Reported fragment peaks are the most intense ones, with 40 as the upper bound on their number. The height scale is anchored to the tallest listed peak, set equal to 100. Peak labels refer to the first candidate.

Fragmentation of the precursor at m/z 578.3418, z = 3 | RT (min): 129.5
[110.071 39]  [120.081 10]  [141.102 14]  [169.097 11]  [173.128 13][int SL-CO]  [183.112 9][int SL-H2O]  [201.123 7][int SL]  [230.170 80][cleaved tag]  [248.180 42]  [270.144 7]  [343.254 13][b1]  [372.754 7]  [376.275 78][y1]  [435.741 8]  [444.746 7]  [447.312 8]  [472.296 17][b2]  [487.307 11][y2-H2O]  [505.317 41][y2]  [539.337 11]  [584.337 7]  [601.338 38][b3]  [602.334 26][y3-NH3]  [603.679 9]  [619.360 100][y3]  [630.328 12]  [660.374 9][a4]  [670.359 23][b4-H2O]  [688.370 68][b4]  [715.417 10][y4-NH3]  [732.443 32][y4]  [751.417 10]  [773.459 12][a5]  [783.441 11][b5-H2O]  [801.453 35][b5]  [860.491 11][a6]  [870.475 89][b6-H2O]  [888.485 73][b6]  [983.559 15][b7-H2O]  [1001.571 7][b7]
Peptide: (+229.16)-LEESLSIINEK(+229.16), 99%
Molecular formula: C71[13C]8H135N15[15N]2O25
Mass error: +0.7 ppm
Matched intensity: 80%
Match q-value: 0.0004
Protein: Protein phosphatase 1 regulatory subunit 21 (Ppp1r21, Q3TDD9)
Location: 215-225
Taxon: Mus musculus
Stretches of unproven order: none

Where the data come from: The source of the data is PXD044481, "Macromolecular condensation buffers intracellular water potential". Organism of origin: Mus musculus. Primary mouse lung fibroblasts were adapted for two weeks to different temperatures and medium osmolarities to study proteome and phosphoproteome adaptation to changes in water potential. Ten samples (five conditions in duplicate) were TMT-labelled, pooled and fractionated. Sample details: material: primary lung fibroblasts; tmt channels: control, hypoosmotic, hyperosmotic, low temperature, high temperature (duplicates) mixed in one run. Enzyme: trypsin. Tandem mass spectra were obtained on Q Exactive by means of HCD fragmentation.